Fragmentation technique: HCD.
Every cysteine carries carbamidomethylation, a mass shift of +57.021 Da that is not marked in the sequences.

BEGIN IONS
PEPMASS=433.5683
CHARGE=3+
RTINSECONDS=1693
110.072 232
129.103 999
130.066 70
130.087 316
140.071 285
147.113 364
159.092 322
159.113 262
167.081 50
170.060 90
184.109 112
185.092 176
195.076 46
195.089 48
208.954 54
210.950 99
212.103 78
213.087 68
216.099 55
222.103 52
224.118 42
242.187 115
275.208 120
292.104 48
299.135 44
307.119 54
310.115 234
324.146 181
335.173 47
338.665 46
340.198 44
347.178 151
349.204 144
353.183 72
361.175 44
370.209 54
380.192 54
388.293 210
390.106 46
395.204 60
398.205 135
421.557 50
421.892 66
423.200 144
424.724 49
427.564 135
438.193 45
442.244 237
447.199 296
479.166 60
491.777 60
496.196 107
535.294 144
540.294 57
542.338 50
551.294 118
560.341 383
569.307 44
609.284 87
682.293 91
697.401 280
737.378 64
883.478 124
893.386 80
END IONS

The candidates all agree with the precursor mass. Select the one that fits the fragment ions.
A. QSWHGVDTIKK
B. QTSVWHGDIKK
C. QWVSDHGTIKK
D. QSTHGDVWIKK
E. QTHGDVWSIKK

Answer: B

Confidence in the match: high
Labelled peaks: 110.072 (Imm-H), 129.103 (y1-H2O), 130.087 (y1-NH3), 147.113 (y1), 159.092 (Imm-W), 195.089 (HG internal), 212.103 (b2-H2O), 213.087 (b2-NH3), 242.187 (IK internal), 275.208 (y2), 299.135 (b3-H2O), 310.115 (HGD internal), 324.146 (WH internal), 340.198 (y6-H2O(2+)), 349.204 (y6(2+)), 361.175 (b6-H2O(2+)), 388.293 (y3), 398.205 (b4-H2O), 423.200 (HGDI internal), 427.564 (precursor-H2O(3+)), 442.244 (y7(2+)), 447.199 (b8-H2O(2+)), 491.777 (y8(2+)), 496.196 (WHGD internal), 535.294 (y9(2+)), 560.341 (y5), 697.401 (y6), 883.478 (y7), 893.386 (b8-H2O)